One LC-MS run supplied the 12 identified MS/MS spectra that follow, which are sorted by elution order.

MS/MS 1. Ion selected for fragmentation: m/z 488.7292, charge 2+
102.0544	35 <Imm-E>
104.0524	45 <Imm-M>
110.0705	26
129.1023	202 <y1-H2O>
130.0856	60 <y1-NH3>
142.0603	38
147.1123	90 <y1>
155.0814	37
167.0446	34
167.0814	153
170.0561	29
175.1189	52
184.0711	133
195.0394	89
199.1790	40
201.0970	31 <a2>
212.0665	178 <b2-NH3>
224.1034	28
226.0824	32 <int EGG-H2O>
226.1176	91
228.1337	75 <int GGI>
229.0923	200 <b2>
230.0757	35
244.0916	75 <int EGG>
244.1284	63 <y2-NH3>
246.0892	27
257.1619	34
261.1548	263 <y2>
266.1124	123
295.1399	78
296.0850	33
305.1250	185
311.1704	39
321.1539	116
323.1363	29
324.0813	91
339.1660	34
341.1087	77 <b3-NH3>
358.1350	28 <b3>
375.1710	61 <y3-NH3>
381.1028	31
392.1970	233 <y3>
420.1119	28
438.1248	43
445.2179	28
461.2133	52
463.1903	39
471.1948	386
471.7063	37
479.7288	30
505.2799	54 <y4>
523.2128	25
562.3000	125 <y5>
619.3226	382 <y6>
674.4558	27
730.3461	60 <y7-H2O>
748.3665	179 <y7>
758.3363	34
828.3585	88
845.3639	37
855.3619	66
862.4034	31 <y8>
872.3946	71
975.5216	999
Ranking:
1. NNEGGIMNK (0.99)
Cleavages seen: 8 of 8
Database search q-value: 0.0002

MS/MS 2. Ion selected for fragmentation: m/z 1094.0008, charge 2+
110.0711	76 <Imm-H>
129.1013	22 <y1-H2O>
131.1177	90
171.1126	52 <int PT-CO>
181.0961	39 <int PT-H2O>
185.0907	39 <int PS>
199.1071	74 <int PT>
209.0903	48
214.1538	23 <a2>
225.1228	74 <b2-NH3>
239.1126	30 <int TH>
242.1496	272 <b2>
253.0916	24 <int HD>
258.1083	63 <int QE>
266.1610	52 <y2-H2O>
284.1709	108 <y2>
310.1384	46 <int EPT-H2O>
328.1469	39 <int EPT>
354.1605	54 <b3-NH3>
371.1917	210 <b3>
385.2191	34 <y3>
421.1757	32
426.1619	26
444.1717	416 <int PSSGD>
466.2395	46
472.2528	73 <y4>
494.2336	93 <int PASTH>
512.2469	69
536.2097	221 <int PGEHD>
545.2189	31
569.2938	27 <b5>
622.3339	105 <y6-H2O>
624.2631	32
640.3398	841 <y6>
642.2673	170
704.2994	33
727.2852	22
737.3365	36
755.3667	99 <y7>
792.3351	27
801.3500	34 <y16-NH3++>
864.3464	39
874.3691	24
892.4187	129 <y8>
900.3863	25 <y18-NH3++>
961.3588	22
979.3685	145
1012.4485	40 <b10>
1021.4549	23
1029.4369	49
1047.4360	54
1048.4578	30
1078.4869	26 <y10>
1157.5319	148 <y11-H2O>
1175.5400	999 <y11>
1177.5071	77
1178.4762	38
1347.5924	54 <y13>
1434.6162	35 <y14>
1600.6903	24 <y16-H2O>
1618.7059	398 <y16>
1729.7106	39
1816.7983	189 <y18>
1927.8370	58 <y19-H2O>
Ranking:
1. LQEPTPSSGDPGEHDPASTHK (0.99)
Cleavages seen: 13 of 20
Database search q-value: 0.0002

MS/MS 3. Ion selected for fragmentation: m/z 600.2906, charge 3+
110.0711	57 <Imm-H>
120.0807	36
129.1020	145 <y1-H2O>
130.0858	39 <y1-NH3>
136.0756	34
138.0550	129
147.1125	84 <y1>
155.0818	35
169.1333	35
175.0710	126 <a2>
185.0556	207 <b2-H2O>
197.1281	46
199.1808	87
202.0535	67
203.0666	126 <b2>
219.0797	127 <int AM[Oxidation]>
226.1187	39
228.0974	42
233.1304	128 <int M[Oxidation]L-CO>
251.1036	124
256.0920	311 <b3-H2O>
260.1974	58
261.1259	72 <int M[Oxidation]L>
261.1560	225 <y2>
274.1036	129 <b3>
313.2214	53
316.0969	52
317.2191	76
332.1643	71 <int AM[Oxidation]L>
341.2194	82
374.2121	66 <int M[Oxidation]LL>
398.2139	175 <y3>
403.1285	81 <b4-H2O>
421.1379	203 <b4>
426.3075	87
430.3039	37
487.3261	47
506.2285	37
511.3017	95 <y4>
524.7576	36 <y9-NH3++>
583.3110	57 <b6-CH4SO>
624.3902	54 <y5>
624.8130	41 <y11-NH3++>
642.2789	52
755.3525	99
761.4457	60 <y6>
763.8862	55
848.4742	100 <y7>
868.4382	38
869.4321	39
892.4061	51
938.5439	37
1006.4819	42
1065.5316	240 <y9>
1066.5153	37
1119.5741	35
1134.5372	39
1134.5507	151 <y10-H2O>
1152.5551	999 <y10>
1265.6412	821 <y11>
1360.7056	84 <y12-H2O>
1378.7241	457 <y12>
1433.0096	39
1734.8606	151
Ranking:
1. DSAM[Oxidation]LLSGC[Carbamidomethyl]SHLLHNK (0.99)
Cleavages seen: 13 of 15
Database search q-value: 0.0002

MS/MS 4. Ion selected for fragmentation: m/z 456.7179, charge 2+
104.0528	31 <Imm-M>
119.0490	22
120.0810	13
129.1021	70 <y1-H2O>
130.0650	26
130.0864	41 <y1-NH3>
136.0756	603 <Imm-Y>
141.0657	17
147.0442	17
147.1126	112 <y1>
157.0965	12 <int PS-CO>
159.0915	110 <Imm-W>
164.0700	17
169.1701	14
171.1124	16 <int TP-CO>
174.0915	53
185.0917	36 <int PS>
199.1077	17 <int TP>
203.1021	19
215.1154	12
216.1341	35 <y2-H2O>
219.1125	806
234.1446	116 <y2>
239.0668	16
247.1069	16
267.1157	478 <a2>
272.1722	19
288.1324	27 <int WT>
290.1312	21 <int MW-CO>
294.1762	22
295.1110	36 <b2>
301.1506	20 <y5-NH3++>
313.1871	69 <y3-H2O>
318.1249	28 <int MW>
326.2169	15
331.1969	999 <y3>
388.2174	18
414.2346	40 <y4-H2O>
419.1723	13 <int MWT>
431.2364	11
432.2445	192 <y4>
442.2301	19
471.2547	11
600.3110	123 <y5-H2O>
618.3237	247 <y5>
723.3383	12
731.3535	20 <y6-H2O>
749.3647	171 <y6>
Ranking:
1. YMWTPSK (0.99)
Cleavages seen: 6 of 6
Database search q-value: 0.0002

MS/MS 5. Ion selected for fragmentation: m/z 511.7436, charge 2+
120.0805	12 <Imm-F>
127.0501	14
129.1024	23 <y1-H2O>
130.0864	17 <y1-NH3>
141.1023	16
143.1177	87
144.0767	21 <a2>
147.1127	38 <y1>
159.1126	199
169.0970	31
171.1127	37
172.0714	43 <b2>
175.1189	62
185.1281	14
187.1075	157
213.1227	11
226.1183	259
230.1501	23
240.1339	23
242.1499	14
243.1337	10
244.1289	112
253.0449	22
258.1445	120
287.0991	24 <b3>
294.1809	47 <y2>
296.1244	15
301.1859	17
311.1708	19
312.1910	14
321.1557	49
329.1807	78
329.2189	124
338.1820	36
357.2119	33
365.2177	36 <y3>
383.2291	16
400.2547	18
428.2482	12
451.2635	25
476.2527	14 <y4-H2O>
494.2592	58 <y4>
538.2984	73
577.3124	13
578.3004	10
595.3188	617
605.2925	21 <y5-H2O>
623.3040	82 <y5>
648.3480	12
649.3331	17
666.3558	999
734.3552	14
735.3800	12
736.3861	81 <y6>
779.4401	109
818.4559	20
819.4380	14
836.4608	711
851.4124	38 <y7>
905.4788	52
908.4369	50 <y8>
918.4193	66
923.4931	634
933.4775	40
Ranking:
1. NGDLEEAFK (0.90)
Cleavages seen: 8 of 8
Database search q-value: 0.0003
Looks chimeric with: VSGLAGSIYR/2 at m/z 511.79, with y1 175.1189, b2 187.1075, b3 244.1289, y2 338.1820, b4 357.2119, b5 428.2482, y3 451.2635, y4 538.2984, y5 595.3188, y6 666.3558, y7 779.4401, y8 836.4608, y9 923.4931

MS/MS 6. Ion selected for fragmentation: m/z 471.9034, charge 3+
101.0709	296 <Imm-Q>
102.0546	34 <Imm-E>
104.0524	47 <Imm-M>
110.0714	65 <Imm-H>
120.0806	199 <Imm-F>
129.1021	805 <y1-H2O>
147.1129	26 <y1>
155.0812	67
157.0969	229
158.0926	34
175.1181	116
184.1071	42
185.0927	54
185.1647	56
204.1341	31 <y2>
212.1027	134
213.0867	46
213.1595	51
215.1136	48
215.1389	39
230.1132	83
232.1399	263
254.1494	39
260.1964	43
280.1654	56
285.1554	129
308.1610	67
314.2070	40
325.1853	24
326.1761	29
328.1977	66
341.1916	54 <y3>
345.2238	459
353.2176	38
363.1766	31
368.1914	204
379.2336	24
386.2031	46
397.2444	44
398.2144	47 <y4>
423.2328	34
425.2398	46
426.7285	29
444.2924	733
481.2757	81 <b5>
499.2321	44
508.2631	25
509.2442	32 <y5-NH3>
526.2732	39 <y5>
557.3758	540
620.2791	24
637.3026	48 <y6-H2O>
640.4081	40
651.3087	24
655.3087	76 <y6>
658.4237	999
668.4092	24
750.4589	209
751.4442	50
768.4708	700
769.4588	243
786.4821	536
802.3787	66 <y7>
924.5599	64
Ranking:
1. LPGVNMFEQGHGK (0.90)
Cleavages seen: 8 of 12
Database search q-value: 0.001

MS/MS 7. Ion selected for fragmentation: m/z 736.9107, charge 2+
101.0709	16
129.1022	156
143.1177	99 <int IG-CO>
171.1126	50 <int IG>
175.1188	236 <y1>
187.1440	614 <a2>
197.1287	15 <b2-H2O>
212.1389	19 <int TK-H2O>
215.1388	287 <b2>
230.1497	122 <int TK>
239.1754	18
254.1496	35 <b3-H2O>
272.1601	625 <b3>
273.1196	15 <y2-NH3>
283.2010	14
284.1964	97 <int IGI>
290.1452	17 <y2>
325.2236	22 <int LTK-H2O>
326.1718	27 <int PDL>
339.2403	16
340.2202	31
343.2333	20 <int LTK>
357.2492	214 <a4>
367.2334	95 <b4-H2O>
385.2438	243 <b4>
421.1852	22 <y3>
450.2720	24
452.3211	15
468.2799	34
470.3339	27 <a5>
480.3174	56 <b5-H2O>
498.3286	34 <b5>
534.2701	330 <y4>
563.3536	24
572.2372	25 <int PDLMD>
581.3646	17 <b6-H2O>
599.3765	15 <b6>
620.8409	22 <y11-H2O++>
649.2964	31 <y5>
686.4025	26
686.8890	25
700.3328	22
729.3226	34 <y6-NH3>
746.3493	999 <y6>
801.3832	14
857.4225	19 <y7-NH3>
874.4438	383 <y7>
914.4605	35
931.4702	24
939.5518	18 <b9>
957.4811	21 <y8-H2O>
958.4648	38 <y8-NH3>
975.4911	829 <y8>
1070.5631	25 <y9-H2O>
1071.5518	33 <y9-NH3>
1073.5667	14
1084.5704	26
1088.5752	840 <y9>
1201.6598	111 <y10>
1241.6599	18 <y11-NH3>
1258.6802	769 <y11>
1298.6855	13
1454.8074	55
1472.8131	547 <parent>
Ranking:
1. TIGILTKPDLMDR (0.99)
Cleavages seen: 11 of 12
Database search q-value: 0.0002

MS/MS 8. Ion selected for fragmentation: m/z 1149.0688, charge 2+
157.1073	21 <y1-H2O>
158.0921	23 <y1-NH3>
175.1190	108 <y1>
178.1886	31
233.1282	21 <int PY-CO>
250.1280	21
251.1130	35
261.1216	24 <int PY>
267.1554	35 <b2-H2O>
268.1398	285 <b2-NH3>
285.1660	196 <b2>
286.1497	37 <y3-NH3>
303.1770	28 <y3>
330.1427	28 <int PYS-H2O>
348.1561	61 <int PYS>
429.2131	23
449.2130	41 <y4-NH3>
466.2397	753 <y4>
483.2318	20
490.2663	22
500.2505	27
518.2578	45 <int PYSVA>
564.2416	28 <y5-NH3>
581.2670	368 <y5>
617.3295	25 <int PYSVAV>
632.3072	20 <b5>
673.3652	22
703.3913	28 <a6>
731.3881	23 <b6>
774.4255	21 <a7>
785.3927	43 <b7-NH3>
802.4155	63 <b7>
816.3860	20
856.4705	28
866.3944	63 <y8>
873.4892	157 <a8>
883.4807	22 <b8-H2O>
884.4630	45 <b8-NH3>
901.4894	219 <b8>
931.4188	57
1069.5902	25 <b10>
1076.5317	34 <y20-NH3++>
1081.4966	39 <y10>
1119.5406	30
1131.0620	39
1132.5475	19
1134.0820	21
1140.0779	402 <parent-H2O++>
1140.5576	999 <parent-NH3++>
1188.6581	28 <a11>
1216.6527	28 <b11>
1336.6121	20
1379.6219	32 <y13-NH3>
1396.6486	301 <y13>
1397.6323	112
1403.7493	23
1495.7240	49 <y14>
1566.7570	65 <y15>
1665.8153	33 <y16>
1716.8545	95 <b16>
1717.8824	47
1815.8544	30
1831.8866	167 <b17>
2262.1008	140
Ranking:
1. QRPYSVAVPAFSQGLDDYGAR (0.99)
Cleavages seen: 12 of 20
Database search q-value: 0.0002

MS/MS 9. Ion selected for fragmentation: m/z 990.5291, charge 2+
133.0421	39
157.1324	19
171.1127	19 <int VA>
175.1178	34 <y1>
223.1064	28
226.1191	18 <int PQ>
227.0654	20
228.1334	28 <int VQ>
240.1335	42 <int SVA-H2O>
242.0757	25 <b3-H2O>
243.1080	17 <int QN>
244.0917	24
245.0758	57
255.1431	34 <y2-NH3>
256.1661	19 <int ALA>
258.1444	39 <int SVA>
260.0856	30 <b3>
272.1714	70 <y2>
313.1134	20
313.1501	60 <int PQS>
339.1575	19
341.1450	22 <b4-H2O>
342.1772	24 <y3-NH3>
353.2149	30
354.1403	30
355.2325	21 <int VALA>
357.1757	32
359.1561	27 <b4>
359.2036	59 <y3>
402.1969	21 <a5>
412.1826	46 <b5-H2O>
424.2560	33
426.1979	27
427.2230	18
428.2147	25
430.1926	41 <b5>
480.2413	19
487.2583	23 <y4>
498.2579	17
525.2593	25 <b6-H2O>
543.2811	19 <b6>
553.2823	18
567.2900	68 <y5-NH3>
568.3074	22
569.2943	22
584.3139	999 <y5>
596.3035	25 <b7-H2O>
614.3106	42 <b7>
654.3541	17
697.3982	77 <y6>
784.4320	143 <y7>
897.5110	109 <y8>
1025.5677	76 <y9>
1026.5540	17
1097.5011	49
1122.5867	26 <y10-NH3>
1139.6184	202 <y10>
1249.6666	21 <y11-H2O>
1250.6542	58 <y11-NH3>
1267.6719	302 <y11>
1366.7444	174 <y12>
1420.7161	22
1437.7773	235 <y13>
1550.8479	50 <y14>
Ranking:
1. GDSVALAVQNQLSIPQSPR (0.99)
Cleavages seen: 16 of 18
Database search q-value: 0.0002

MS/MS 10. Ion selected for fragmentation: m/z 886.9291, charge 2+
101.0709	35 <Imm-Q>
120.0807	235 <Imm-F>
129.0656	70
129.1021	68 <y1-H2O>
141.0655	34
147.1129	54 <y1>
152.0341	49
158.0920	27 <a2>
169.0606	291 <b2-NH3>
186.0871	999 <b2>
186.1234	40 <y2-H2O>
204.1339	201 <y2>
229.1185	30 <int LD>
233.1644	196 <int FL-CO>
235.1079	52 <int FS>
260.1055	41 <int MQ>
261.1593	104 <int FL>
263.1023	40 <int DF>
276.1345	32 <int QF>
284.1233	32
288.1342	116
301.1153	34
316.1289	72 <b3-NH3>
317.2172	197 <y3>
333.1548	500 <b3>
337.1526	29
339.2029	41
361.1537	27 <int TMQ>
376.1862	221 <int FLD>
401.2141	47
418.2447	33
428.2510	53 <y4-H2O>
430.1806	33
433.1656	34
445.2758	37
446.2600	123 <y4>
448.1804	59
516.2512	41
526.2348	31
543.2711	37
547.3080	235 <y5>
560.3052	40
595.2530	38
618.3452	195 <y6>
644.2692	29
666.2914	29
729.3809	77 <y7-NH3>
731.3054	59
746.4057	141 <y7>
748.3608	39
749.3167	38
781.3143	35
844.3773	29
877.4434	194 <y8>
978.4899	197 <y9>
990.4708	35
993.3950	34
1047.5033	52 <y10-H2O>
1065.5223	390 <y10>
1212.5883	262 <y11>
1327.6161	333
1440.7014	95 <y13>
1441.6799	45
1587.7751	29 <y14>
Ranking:
1. GQFLDFSTMQATELGK (0.99)
Cleavages seen: 13 of 15
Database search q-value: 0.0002

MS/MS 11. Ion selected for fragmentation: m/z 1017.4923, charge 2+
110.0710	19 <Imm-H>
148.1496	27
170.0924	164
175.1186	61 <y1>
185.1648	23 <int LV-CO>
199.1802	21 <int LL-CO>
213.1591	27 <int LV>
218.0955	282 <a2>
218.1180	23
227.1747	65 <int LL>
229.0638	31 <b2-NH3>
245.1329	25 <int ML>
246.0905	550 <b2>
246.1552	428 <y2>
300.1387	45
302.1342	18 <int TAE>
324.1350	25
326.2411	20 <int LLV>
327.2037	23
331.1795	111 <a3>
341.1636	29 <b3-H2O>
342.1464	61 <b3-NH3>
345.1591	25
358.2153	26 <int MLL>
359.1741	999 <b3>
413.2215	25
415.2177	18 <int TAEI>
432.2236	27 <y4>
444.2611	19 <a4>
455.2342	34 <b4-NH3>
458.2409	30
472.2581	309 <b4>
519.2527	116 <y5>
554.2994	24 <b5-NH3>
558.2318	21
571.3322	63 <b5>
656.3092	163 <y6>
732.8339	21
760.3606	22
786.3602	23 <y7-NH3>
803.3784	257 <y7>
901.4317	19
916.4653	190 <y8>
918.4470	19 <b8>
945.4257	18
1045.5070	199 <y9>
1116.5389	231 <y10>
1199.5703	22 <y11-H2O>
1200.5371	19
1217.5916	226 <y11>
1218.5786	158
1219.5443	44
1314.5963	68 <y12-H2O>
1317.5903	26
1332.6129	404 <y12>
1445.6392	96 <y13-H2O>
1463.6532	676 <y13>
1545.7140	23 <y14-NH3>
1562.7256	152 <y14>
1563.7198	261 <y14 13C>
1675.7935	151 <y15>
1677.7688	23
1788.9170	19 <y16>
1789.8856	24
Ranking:
1. NMLLVMDTAEIFHSADAR (0.99)
Cleavages seen: 15 of 17
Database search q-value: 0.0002

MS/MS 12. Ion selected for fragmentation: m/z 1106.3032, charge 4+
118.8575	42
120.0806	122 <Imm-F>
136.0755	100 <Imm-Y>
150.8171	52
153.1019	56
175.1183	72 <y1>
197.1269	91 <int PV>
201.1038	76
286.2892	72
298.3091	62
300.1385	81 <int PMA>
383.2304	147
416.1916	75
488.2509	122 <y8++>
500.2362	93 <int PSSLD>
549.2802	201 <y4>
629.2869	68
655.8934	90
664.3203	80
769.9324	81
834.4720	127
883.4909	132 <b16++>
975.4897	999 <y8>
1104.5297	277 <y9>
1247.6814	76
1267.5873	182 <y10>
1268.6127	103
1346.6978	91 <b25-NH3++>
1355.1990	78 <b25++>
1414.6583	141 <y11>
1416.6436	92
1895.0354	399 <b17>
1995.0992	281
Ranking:
1. KPRPVSLFSTPVVEEVEVPSSLDESPMAFYEPTLDC[Carbamidomethyl]TLR (0.90)
Cleavages seen: 9 of 38
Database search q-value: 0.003

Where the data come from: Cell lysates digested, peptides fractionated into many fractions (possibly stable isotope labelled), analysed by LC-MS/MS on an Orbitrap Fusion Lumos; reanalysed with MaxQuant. Recorded for this sample: material: cells. Proteolysis was carried out with trypsin. Instrument of acquisition: Orbitrap Fusion Lumos.